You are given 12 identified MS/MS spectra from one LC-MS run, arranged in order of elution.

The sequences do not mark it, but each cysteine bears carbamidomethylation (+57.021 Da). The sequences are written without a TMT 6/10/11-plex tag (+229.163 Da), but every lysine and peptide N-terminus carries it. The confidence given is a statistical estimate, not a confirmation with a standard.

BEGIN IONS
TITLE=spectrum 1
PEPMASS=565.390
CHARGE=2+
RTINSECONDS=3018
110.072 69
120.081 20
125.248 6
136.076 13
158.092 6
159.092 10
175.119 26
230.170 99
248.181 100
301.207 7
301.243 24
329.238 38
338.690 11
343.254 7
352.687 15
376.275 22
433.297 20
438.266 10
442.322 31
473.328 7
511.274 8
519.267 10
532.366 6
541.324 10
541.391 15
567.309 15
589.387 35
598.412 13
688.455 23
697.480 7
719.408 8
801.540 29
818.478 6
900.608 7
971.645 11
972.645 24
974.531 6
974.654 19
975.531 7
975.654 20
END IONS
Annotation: 230.170 -> whole tag; 301.243 -> a1; 329.238 -> b1; 376.275 -> y1; 433.297 -> y2; 442.322 -> b2; 532.366 -> y3; 541.391 -> b3; 589.387 -> y4; 598.412 -> b4; 688.455 -> y5; 697.480 -> b5; 801.540 -> y6
Suggested sequence: VLVGVGK (secure)

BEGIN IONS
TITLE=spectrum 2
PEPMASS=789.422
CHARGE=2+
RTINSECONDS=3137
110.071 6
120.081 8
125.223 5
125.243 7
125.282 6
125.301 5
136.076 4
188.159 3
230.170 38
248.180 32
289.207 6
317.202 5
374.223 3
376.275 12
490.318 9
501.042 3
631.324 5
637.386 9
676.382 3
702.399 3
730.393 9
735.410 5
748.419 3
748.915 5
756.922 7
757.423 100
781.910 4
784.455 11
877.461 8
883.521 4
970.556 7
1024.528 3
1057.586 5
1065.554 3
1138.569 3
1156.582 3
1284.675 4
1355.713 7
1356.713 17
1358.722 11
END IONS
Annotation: 120.081 -> Imm-F; 230.170 -> whole tag; 289.207 -> a1; 317.202 -> b1; 374.223 -> b2; 376.275 -> y1; 490.318 -> y2; 631.324 -> y9++; 637.386 -> y3; 730.393 -> b6-CH4SO; 757.423 -> precursor-CH4SO++; 784.455 -> y4; 877.461 -> b7-CH4SO; 883.521 -> y5; 970.556 -> y6; 1024.528 -> b8-CH4SO; 1057.586 -> y7; 1138.569 -> b9-CH4SO
Suggested sequence: SGM[+15.9949]SSVFFNK (secure)

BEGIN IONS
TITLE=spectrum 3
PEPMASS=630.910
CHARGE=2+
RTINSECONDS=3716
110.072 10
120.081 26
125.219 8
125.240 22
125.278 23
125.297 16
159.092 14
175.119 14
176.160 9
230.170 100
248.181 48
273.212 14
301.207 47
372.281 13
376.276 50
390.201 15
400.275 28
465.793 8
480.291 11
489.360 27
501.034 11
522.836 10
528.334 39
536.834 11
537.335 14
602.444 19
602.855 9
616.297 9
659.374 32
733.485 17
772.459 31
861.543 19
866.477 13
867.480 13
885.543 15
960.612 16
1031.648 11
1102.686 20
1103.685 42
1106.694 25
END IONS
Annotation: 230.170 -> whole tag; 273.212 -> a1; 301.207 -> b1; 372.281 -> a2; 376.276 -> y1; 400.275 -> b2; 489.360 -> y2; 528.334 -> b3; 602.444 -> y3; 659.374 -> b4; 733.485 -> y4; 772.459 -> b5; 861.543 -> y5; 885.543 -> b6; 960.612 -> y6
Suggested sequence: AVQMLLK (secure)

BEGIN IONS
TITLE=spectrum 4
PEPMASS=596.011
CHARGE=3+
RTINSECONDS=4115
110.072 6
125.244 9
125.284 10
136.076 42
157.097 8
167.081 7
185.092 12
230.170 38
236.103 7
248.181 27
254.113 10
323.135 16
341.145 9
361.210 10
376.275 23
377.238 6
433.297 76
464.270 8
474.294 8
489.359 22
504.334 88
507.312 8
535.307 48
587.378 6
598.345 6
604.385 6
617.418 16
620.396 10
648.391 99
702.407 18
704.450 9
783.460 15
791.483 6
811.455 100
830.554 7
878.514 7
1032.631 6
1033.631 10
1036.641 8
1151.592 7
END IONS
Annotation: 136.076 -> Imm-Y; 157.097 -> internal-PS-CO; 167.081 -> internal-PS-H2O; 185.092 -> internal-PS; 230.170 -> whole tag; 376.275 -> y1; 377.238 -> b1; 433.297 -> y2; 464.270 -> b2; 504.334 -> y3; 507.312 -> a3; 535.307 -> b3; 617.418 -> y4; 620.396 -> a4; 648.391 -> b4; 704.450 -> y5; 783.460 -> a5; 791.483 -> y6; 811.455 -> b5; 878.514 -> y7; 1151.592 -> b9-H2O
Suggested sequence: FSALYPSSSLAGK (secure)

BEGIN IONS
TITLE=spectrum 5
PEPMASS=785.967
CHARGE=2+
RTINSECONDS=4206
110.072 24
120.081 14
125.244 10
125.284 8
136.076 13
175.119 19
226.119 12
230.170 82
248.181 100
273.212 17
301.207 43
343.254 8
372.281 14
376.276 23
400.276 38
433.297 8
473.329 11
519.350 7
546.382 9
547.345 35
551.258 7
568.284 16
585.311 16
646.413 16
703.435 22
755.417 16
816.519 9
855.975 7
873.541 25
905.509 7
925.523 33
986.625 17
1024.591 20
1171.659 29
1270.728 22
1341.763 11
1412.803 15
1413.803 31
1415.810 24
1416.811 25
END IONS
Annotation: 120.081 -> Imm-F; 175.119 -> y1; 226.119 -> internal-PQ; 230.170 -> whole tag; 273.212 -> a1; 301.207 -> b1; 372.281 -> a2; 400.276 -> b2; 519.350 -> a3; 547.345 -> b3; 568.284 -> y5-NH3; 585.311 -> y5; 646.413 -> b4; 703.435 -> b5; 755.417 -> y7; 816.519 -> b6; 873.541 -> b7; 925.523 -> y9; 986.625 -> b8; 1024.591 -> y10; 1171.659 -> y11; 1270.728 -> y12
Suggested sequence: AVFVGIGLPQANR (secure)

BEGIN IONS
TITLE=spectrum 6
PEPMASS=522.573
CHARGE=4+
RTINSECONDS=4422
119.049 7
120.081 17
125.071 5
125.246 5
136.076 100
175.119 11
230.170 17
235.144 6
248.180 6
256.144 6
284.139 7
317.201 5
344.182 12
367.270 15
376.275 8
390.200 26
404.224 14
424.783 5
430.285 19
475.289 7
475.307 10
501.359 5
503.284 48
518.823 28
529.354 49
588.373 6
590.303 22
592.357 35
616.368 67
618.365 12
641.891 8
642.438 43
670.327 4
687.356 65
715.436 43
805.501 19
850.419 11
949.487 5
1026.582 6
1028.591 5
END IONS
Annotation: 120.081 -> Imm-F; 136.076 -> Imm-Y; 230.170 -> whole tag; 317.201 -> b1; 367.270 -> y2++; 376.275 -> y1; 424.783 -> y3++; 430.285 -> b2; 475.289 -> internal-VIYV; 475.307 -> y4++; 501.359 -> a3; 518.823 -> y5++; 529.354 -> b3; 592.357 -> y6++; 641.891 -> y7++; 642.438 -> b4; 805.501 -> b5
Suggested sequence: SLVIYVFSTDKK (secure)
Likely co-fragmented peptide: CLIVYPWTQR (3+), giving 175.119 -> y1; 404.224 -> y3; 503.284 -> b2; 590.303 -> y4; 616.368 -> b3; 687.356 -> y5; 715.436 -> b4; 850.419 -> y6; 949.487 -> y7

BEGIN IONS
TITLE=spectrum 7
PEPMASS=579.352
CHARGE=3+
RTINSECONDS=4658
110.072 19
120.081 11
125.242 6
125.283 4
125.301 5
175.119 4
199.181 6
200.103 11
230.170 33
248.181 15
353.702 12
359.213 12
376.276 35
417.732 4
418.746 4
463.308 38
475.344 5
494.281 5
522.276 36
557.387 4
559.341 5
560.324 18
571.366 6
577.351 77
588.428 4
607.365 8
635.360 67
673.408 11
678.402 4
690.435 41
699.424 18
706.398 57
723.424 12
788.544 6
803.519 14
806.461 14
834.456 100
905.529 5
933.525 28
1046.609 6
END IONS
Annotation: 200.103 -> internal-AQ; 230.170 -> whole tag; 359.213 -> b1; 376.276 -> y1; 463.308 -> y2; 494.281 -> a2; 522.276 -> b2; 559.341 -> y3-H2O; 560.324 -> y3-NH3; 577.351 -> y3; 607.365 -> a3; 635.360 -> b3; 673.408 -> y4-NH3; 678.402 -> a4; 690.435 -> y4; 706.398 -> b4; 803.519 -> y5; 806.461 -> a5; 834.456 -> b5; 905.529 -> a6; 933.525 -> b6; 1046.609 -> b7
Suggested sequence: EYIAQVLLNSK (secure)

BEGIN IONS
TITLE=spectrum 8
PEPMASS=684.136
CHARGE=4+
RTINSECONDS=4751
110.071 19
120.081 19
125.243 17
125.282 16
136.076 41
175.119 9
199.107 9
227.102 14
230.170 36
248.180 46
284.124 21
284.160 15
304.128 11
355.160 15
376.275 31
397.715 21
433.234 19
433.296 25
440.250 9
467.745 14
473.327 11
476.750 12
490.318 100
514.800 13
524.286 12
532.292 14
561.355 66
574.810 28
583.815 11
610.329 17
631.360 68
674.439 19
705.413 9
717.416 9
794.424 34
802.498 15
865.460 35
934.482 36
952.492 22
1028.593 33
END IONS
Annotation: 136.076 -> Imm-Y; 199.107 -> internal-PE-CO; 227.102 -> internal-PE; 230.170 -> whole tag; 284.124 -> internal-PEG; 355.160 -> internal-PEGA; 376.275 -> y1; 433.296 -> y2; 490.318 -> y3; 514.800 -> y9++; 532.292 -> b4; 561.355 -> y4; 631.360 -> b5; 674.439 -> y5; 794.424 -> b6; 802.498 -> y7; 865.460 -> b7; 934.482 -> b8-H2O; 952.492 -> b8; 1028.593 -> y9
Suggested sequence: SASGVYASLTAAGVGALPEGALAGGK (probable)

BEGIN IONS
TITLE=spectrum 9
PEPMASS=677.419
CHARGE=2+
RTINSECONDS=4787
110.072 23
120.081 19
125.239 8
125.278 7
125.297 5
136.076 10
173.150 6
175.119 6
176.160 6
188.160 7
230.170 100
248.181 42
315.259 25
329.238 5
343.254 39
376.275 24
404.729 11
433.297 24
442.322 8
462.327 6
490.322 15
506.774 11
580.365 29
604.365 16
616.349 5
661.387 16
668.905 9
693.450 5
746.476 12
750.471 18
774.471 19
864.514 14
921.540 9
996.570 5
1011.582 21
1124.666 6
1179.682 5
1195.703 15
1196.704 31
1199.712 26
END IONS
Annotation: 120.081 -> Imm-F; 230.170 -> whole tag; 315.259 -> a1; 343.254 -> b1; 376.275 -> y1; 433.297 -> y2; 462.327 -> a2; 490.322 -> b2; 580.365 -> y3; 604.365 -> b3; 661.387 -> b4; 668.905 -> precursor-NH3++; 693.450 -> y4; 746.476 -> a5; 750.471 -> y5; 774.471 -> b5; 864.514 -> y6; 921.540 -> b6; 1011.582 -> y7
Suggested sequence: LFNGLFGK (secure)

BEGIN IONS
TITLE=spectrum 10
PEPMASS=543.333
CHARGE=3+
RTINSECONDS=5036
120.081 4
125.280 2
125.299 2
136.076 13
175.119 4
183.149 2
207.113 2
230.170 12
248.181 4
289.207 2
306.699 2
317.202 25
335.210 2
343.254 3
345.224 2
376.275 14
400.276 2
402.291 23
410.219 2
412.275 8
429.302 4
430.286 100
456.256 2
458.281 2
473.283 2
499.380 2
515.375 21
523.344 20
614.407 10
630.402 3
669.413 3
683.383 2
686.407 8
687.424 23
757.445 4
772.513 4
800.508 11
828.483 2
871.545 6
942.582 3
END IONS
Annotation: 120.081 -> Imm-F; 136.076 -> Imm-Y; 230.170 -> whole tag; 343.254 -> b1; 376.275 -> y1; 402.291 -> a2; 412.275 -> b2-H2O; 430.286 -> b2; 515.375 -> a3; 523.344 -> y2; 630.402 -> b4; 669.413 -> b5-H2O; 686.407 -> y3; 687.424 -> b5; 757.445 -> y4; 772.513 -> a6; 800.508 -> b6; 828.483 -> y5; 871.545 -> b7; 942.582 -> b8
Suggested sequence: LSISGLAAYFK (secure)

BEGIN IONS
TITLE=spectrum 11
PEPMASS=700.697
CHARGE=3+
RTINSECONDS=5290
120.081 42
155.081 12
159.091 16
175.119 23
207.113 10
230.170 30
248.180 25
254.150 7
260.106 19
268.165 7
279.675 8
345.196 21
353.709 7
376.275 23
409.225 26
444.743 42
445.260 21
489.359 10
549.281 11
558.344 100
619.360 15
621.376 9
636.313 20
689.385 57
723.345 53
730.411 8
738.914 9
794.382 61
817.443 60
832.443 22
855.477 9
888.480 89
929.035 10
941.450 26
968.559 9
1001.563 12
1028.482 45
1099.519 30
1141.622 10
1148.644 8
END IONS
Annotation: 120.081 -> Imm-F; 175.119 -> y1; 230.170 -> whole tag; 260.106 -> internal-MQ; 445.260 -> b2; 549.281 -> y4; 558.344 -> b3; 636.313 -> y5; 689.385 -> b4; 723.345 -> y6; 794.382 -> y7; 817.443 -> b5; 888.480 -> b6; 941.450 -> y8; 1001.563 -> b7; 1028.482 -> y9; 1099.519 -> y10; 1141.622 -> b9-H2O
Suggested sequence: NTIMQALASFASSTCIR (secure)

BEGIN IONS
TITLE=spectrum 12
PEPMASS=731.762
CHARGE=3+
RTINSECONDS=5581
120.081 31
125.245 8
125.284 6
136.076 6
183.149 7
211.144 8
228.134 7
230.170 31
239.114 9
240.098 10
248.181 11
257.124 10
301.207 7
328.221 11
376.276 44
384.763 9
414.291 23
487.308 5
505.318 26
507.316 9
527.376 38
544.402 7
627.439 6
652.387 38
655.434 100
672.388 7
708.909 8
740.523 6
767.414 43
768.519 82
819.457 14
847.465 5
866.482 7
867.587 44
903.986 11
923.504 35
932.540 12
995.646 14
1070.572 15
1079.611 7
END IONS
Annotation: 120.081 -> Imm-F; 228.134 -> internal-VQ; 230.170 -> whole tag; 257.124 -> internal-QQ; 301.207 -> b1; 376.276 -> y1; 414.291 -> b2; 487.308 -> y2-H2O; 505.318 -> y2; 527.376 -> b3; 627.439 -> a4; 652.387 -> y3; 655.434 -> b4; 740.523 -> a5; 767.414 -> y4; 768.519 -> b5; 866.482 -> y5; 867.587 -> b6; 923.504 -> y6; 995.646 -> b7; 1070.572 -> y7
Suggested sequence: ALLQLVQQFGVDFEK (secure)

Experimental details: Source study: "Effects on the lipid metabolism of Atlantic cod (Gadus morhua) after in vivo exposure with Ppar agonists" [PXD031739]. Organism(s): Gadus morhua. Conditions of this sample: material: liver. Protease used: trypsin. Fragment spectra were generated by HCD and measured on Q Exactive.